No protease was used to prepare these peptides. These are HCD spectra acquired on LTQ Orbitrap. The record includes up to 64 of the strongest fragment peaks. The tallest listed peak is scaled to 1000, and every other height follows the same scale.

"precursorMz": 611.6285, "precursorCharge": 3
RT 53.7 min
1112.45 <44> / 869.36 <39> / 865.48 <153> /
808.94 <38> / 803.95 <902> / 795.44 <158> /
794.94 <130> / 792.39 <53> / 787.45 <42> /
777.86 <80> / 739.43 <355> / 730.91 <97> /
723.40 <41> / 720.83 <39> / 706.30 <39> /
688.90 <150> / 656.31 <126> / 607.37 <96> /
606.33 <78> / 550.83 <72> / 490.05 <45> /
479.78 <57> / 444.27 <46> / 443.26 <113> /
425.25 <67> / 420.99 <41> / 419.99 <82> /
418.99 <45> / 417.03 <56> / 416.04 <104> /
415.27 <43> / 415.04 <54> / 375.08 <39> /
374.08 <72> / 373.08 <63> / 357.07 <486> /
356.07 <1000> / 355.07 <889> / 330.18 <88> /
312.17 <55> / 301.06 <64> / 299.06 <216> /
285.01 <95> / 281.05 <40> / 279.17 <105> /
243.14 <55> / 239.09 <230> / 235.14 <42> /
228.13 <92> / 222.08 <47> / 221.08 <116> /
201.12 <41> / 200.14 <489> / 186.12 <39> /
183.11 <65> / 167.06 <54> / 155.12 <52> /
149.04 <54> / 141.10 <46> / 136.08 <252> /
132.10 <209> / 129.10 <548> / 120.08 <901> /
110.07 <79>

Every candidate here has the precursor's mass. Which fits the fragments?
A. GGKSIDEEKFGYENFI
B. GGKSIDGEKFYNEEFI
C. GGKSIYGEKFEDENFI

C - GGKSIYGEKFEDENFI.

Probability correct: 99%
Interpreted peaks: 120.08 imm(F); 136.08 imm(Y); 132.10 y1; 656.31 b12 2+; 443.26 b5; 279.17 y2; 330.18 b4; 777.86 b14 2+; 606.33 b6; 425.25 b5-H2O; 243.14 b3; 312.17 b4-H2O; 792.39 b8; 415.27 a5; 720.83 b13 2+